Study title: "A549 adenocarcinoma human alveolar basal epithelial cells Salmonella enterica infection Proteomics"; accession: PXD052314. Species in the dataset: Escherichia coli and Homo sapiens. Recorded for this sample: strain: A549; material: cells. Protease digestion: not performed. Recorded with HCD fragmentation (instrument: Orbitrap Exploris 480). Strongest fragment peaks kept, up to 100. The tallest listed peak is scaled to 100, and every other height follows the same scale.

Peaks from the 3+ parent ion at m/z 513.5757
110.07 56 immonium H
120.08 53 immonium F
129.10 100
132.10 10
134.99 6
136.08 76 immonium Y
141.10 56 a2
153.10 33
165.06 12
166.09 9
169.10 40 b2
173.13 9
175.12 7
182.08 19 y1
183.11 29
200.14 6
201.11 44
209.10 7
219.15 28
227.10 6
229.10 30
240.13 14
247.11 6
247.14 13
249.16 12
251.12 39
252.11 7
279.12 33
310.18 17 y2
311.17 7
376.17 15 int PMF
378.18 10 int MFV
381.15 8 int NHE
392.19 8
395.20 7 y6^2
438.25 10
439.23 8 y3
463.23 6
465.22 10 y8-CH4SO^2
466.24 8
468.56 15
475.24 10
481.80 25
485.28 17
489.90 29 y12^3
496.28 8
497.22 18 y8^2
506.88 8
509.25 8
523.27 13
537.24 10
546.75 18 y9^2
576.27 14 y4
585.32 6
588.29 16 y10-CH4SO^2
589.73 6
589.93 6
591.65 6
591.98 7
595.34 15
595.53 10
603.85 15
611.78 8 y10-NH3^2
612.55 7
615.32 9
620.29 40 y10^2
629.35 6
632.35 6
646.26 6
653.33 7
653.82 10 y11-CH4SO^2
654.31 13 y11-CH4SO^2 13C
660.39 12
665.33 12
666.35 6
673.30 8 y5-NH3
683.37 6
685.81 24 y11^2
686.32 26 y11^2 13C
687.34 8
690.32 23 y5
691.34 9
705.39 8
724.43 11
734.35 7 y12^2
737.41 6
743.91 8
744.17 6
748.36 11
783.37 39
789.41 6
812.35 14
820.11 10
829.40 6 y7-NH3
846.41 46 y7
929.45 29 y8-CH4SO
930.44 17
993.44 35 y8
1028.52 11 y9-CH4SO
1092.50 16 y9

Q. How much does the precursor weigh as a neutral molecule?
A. 1537.705 Da, which is the difference m/z − 1.00728 multiplied by 3.

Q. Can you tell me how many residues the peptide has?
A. 13 residues.

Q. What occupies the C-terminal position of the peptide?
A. Residue: tyrosine (Y).

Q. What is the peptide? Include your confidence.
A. APMFVM(ox)GVNHEKY, 99%